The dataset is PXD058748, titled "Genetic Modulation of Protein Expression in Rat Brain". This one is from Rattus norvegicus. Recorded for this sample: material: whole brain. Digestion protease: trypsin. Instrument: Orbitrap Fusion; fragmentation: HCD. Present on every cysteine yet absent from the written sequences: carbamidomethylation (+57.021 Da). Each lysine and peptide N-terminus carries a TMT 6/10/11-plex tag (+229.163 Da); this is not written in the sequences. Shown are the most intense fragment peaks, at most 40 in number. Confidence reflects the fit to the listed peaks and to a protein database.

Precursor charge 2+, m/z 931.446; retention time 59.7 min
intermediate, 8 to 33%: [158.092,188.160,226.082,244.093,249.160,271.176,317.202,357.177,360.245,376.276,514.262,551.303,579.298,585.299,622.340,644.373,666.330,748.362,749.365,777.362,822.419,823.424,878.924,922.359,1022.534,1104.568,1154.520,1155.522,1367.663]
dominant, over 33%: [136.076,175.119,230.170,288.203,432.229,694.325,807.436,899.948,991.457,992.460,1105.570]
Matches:
1. SDFDM[Oxidation]VDYLNELR (confidence 99%)
Modifications: oxidation on M5 | Share of listed intensity explained: 76% | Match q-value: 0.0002 | Residues whose order the peaks leave open: M5-D7, L9-E11
Peaks accounted for: y1 175.12, y2 288.20, y5 644.37, y6 807.44, b1 317.20, b2 432.23, b3 579.30, b4 694.33, y1-NH3 158.09, y2-NH3 271.18, y4-NH3 514.26, y9-CH4SO 1104.57, b5-CH4SO 777.36, b7-CH4SO 991.46, b8-CH4SO 1154.52, a3 551.30, a4 666.33, internal-NE-H2O 226.08, internal-NE 244.09, internal-LNE 357.18, imm Y 136.08, tag ion 230.17, b7-CH4SO isotope 992.46, y9-CH4SO isotope 1105.57, b8-CH4SO isotope 1155.52